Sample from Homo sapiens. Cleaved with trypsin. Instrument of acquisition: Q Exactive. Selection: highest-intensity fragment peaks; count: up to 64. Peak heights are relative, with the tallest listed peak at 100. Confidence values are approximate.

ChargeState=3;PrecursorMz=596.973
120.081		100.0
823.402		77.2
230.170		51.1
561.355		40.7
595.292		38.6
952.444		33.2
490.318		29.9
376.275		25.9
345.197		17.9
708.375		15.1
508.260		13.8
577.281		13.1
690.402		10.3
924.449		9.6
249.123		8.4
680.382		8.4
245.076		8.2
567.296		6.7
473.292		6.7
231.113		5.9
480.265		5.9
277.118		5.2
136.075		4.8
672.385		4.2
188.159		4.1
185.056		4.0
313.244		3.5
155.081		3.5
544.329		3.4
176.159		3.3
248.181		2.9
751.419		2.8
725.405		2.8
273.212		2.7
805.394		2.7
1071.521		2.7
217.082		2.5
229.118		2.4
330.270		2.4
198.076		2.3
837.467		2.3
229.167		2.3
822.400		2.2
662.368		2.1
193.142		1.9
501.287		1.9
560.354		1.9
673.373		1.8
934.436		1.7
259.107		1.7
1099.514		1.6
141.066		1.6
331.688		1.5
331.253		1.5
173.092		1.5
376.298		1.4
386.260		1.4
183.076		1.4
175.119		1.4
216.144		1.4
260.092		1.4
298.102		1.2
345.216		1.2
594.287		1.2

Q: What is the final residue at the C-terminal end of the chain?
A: Residue: lysine (K).

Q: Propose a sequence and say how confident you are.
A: (tmt)-DYSLDEFEANK(tmt) 99%

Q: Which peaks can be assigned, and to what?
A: 120.081 Imm-F, 823.402 b5, 230.170 tag ion, 561.355 y3, 595.292 b3, 952.444 b6, 490.318 y2, 376.275 y1, 345.197 b1, 708.375 b4, 508.260 b2, 577.281 b3-18, 690.402 y4, 924.449 a6, 249.123 int EF-28, 680.382 a4, 245.076 int DE, 567.296 a3, 473.292 y2-17, 480.265 a2, 277.118 int EF, 136.075 Imm-Y, 672.385 y4-18, 544.329 y3-17, 805.394 b5-18, 1071.521 a7, 217.082 int DE-28, 229.118 int LD, 837.467 y5, 673.373 y4-17, 934.436 b6-18, 259.107 int EF-18, 1099.514 b7

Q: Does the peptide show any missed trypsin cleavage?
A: Zero.